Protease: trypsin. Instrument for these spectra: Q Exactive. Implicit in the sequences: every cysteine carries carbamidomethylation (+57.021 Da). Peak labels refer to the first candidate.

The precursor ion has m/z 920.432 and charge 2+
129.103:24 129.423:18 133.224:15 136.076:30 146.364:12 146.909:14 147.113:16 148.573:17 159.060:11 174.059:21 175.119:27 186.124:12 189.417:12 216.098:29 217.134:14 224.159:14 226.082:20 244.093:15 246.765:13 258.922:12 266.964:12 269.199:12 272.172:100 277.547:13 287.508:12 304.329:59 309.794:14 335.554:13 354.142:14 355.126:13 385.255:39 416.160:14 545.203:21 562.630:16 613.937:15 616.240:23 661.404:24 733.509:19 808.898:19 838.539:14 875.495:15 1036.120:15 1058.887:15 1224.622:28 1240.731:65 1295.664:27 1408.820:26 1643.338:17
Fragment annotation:
Imm-Y	136.076
b1	174.059
y1	175.119
y2	272.172
y3	385.255
b3	416.160
b4	545.203
b5	616.240
y5	661.404
y7	875.495
y10	1224.622
y11	1295.664
Match: [Acetyl]-MQNEAGEYVDLYIPR, 99%
Modified residues: acetylation on the N-terminus
Matched intensity: 36%
Cleavages seen: 9 of 14
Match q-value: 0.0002
Measured neutral mass: 1838.849 Da
Order taken from the database: Q2-N3, G6-Y8, V9-D10, L11-Y12